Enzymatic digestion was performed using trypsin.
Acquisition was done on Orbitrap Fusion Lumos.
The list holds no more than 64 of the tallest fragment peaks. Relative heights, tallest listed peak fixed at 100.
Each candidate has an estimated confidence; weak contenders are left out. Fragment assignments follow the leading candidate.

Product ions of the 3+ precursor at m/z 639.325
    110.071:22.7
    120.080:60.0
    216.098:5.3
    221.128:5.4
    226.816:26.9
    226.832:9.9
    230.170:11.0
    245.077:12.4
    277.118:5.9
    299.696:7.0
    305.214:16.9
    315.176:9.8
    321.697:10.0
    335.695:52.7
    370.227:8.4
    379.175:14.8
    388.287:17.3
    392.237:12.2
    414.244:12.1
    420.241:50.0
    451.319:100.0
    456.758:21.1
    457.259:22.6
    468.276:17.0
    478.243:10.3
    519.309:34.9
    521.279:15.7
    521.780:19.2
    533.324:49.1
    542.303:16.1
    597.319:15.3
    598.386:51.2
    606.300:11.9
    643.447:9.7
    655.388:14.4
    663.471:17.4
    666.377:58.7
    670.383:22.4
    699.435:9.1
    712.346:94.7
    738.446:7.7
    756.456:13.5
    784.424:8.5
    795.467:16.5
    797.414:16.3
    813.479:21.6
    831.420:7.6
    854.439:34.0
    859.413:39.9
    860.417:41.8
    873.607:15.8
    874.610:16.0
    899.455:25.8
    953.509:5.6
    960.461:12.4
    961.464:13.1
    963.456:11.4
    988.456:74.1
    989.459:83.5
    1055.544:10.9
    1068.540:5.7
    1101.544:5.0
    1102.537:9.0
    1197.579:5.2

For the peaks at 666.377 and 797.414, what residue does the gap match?
The separation is 131.037, consistent with methionine (M) at residue mass 131.040.

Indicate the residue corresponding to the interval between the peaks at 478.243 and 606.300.
The gap equals 128.057 and corresponds to glutamine (Q), which has a residue mass of 128.059.

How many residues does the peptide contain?
Number of residues: 14.

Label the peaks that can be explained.
y(3) = 379.175 | y(4) = 478.243 | y(5) = 606.300 | y(8) = 963.456 | b(1) = 420.241 | b(2) = 519.309 | b(3) = 666.377 | b(4) = 797.414 | b(5) = 854.439 | b(6) = 953.509 | b(7) = 1068.540 | b(8) = 1197.579 | y(3)-64 = 315.176 | y(4)-64 = 414.244 | y(5)-64 = 542.303 | y(6)-64 = 655.388 | y(8)-64 = 899.455 | y(10)-64 = 1055.544 | y(10)-18 = 1101.544 | imm(F) = 120.080 | whole tag = 305.214

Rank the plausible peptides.
1. [TMTpro]-DVFMGVDELQVGM[Oxidation]R	99%
Further peaks fit a co-eluting peptide: [TMTpro]-YEDFELGGTFK[TMTpro] (3+), giving y(1) = 451.319 | b(2) = 597.319 | y(2) = 598.386 | y(3) = 699.435 | b(3) = 712.346 | y(4) = 756.456 | y(5) = 813.479 | b(4) = 859.413 | b(5) = 988.456